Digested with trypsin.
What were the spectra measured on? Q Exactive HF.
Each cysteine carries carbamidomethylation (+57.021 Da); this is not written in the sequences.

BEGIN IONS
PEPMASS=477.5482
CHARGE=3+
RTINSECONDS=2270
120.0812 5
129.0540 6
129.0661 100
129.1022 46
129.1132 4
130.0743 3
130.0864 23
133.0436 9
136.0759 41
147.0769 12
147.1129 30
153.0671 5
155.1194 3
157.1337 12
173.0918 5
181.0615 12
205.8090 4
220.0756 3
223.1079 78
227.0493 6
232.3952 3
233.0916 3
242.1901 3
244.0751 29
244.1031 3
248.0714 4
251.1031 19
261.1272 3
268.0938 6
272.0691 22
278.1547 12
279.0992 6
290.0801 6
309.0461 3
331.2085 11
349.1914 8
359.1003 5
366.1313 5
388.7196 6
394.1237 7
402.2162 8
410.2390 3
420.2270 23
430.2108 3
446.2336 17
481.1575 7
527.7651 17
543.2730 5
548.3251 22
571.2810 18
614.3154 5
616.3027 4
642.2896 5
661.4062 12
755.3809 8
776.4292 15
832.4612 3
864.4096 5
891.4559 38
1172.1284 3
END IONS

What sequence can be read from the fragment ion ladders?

The uncharged mass of the precursor at m/z 477.5482 (3+) is 1429.623 Da.

y ladder, read from the C-terminal end, beginning with water plus a proton (19.018):
y1 147.1129: +128.0951 = K
y2 278.1547: +131.0418 = M
y3 349.1914: +71.0367 = A
y4 420.2270: +71.0356 = A
y5 548.3251: +128.0981 = K
y6 661.4062: +113.0811 = L/I
y7 776.4292: +115.0230 = D
y8 891.4559: +115.0267 = D
What is left from the last y ion to MH+: 539.17 = a gap, not read here

What the steps support is [gap 539.17]DDLKAAMK; they leave the rest open. L is written for L/I.

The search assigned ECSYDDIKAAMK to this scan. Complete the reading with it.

539.17 Da is EC(cam)SY, whose residues add up to 539.169.
Total: 1429.622 Da calculated, 1429.623 Da from the precursor.

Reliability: almost certain
Fragment matches:
223.1079 → int(SY-CO)
129.1022 → y1-H2O
136.0759 → immonium Y
891.4559 → y8
147.1129 → y1
420.2270 → y4
130.0864 → y1-NH3
272.0691 → b2-H2O
548.3251 → y5
251.1031 → int(SY)
571.2810 → y10++
446.2336 → y8++
527.7651 → y9++
776.4292 → y7
278.1547 → y2
661.4062 → y6
331.2085 → y6++
133.0436 → immonium C(cam)
402.2162 → y4-H2O
349.1914 → y3
481.1575 → int(SYDD)
394.1237 → int(YDD)
290.0801 → b2
388.7196 → y7++
279.0992 → int(YD)
642.2896 → y11-H2O++
359.1003 → b3-H2O
366.1313 → int(SYD)
248.0714 → int(CS)
233.0916 → int(SY-H2O)
220.0756 → int(CS-CO)
261.1272 → y2-NH3